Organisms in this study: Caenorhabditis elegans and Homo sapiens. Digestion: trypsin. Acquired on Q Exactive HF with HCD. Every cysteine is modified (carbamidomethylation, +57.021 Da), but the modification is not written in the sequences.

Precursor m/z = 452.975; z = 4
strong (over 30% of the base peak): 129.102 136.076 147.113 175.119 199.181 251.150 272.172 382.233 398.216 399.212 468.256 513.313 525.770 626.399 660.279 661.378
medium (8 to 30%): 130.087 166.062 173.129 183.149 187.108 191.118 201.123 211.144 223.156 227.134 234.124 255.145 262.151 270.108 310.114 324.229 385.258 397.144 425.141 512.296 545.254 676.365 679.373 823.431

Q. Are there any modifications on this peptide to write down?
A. Yes, specifically oxidation on M4.

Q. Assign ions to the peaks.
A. 175.119 y1, 272.172 y2, 385.258 y3, 513.313 y4, 626.399 y5, 382.233 y6²⁺, 468.256 y8²⁺, 525.770 y9²⁺, 251.150 b2, 398.216 b3, 545.254 b4, 660.279 b5, 255.145 y2-NH3, 223.156 a2, 183.149 int IP-CO, 211.144 int IP, 310.114 int GDH, 425.141 int DGDH

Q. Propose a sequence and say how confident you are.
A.
* IHFM[Oxidation]DVDGDHLQIPR	99%

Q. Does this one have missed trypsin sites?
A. It has none.

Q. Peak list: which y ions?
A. y1, y2, y3, y4, y5, y6, y8 and y9.

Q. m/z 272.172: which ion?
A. The peak at m/z 272.172 belongs to y2, i.e. the last 2 residues (PR), charge 1+.